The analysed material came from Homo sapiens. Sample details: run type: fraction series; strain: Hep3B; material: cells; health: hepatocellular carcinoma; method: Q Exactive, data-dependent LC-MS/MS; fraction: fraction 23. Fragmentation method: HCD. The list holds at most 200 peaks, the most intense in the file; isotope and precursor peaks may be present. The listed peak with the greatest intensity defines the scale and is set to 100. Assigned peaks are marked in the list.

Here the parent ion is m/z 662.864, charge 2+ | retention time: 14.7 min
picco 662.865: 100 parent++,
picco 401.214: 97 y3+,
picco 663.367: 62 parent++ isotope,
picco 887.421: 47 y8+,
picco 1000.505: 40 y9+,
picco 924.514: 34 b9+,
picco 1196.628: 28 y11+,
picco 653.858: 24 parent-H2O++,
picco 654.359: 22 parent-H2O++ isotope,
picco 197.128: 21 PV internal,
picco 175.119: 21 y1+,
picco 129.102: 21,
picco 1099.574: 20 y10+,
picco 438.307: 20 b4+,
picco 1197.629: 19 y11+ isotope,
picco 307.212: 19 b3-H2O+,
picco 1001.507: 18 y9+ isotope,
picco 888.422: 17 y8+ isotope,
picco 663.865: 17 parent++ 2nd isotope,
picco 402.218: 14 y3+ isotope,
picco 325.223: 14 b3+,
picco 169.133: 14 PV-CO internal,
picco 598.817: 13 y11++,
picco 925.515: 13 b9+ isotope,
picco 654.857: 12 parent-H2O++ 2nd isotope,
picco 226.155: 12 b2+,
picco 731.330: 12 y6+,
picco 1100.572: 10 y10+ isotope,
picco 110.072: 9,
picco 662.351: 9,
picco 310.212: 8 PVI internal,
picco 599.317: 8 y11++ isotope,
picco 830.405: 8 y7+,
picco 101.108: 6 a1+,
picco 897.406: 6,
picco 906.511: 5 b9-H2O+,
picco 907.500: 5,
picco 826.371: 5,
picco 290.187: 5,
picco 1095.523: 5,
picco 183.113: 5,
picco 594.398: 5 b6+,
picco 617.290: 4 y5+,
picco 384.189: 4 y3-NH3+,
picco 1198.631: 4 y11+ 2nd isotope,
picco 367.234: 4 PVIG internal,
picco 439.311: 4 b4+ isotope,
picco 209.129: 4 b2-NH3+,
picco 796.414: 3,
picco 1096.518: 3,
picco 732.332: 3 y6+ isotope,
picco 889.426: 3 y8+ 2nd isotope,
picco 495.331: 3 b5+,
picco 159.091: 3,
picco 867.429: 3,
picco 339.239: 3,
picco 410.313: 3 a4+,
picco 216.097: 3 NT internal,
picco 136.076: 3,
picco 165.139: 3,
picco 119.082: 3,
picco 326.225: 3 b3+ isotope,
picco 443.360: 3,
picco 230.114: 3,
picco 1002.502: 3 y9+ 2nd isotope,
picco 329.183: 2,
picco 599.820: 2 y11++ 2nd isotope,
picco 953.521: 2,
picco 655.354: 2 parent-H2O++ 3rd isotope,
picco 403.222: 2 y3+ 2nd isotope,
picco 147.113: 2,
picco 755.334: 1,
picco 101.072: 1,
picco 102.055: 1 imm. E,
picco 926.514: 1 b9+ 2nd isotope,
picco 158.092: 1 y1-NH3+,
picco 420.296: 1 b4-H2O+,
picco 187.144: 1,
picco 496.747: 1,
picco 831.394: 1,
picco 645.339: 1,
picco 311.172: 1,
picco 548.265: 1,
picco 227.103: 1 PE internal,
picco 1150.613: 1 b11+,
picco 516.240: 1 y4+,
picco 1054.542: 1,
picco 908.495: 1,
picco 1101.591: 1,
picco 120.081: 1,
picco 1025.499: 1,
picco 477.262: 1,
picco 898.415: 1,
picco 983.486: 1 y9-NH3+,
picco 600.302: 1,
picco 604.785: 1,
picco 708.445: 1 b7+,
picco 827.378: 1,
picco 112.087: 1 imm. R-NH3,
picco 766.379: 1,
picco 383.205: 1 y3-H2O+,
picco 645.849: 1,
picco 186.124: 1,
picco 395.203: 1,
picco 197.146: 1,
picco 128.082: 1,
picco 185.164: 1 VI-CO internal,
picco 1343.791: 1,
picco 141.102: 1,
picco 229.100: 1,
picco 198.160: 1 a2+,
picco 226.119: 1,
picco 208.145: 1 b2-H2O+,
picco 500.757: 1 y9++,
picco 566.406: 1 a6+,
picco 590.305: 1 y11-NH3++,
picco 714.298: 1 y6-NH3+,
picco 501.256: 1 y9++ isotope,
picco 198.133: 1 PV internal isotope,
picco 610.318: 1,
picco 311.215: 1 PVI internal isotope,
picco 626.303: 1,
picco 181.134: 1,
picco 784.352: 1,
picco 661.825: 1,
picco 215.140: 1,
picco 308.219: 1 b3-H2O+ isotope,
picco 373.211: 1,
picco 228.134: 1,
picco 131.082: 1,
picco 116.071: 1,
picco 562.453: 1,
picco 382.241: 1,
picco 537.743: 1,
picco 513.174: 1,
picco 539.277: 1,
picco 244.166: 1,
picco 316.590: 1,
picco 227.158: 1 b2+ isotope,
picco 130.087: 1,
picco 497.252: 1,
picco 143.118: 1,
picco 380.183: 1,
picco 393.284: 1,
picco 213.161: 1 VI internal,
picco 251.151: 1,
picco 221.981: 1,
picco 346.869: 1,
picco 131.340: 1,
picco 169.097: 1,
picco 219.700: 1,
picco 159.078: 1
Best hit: KPVIGVNTDPER [99%]
PTMs: none
Elemental formula: C57H97N17O19
Theoretical neutral mass: 1323.7147 Da
Share of listed intensity explained: 84%
Protein: NAD kinase 2, mitochondrial (NADK2, Q4G0N4)
Taxon: Homo sapiens
Observed mass: 1323.713 Da